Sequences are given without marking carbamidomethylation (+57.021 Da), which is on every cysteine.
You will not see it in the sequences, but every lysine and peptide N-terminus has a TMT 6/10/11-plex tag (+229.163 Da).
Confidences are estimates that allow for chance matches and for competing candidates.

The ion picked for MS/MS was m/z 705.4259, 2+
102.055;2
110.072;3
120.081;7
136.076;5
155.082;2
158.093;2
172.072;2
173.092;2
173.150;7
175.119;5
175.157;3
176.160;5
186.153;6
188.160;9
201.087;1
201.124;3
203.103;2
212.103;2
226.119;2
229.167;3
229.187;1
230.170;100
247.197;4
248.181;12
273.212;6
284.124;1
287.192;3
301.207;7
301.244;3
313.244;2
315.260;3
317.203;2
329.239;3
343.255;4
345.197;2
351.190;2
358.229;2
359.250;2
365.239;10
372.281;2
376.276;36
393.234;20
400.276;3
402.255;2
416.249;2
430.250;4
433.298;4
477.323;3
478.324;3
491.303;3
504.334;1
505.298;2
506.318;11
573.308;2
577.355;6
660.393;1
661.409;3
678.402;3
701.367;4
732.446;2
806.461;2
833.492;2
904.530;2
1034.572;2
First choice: YLATAGLDK
Assignment confidence: confident
Modified residues: only the fixed ones; Calculated mass: 1408.8332 Da; Mass error: +2.9 ppm; Cleavages seen: 8 of 8; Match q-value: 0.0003; From protein: Uncharacterized protein (EMIHUDRAFT_450890, R1EJI9); Residues the ladder does not order: none
Ion assignments: 376.276 [y1], 491.303 [y2], 661.409 [y4], 732.446 [y5], 833.492 [y6], 904.530 [y7], 393.234 [b1], 506.318 [b2], 577.355 [b3], 678.402 [b4], 806.461 [b6], 1034.572 [b8], 359.250 [y1-NH3], 660.393 [b4-H2O], 365.239 [a1], 478.324 [a2], 136.076 [imm. Y], 230.170 [whole tag]

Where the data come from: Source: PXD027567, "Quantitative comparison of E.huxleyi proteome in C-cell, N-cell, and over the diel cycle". The sample was obtained from Emiliania huxleyi. Proteins were cut into peptides with trypsin. Instrument and fragmentation method: Q Exactive HF, HCD.